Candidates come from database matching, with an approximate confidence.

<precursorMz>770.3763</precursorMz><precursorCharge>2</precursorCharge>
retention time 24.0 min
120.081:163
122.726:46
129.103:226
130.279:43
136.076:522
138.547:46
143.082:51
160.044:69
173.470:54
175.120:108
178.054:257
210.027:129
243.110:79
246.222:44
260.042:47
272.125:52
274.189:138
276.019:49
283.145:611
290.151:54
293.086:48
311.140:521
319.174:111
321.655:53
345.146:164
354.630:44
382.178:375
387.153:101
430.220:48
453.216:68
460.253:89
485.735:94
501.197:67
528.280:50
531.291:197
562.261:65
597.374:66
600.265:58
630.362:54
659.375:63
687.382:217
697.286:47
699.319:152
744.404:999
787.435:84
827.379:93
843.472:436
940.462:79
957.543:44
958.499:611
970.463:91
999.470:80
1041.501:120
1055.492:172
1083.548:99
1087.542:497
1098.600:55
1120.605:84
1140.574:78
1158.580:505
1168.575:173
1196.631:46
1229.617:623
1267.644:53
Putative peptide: YFAAEDVGGVAGEVR [very high]
Modifications: none | Error: +1.0 ppm | Share of listed intensity explained: 67% | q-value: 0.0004 | Organism: Kuenenia stuttgartiensis | Precursor neutral mass: 1538.738 Da
Fragment assignments: y1 175.120, y2 274.189, y4 460.253, y5 531.291, y6 630.362, y7 687.382, y8 744.404, y9 843.472, y10 958.499, y11 1087.542, y12 1158.580, y13 1229.617, b2 311.140, b3 382.178, b4 453.216, b6 697.286, y12-H2O 1140.574, a2 283.145, internal AA 143.082, internal AAE 272.125, internal FAA 290.151, internal AAED 387.153, Imm-F 120.081, Imm-Y 136.076

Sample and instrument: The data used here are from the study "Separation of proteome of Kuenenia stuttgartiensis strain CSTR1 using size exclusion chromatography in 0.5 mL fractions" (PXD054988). The sample comes from Candidatus Kuenenia stuttgartensis. Experimental condition: run type: fraction series; strain: CSTR1; material: cell extract; extract: size exclusion fraction F4 (0.5 mL); fraction: F4. enzyme=trypsin. Acquired on Orbitrap Fusion with HCD.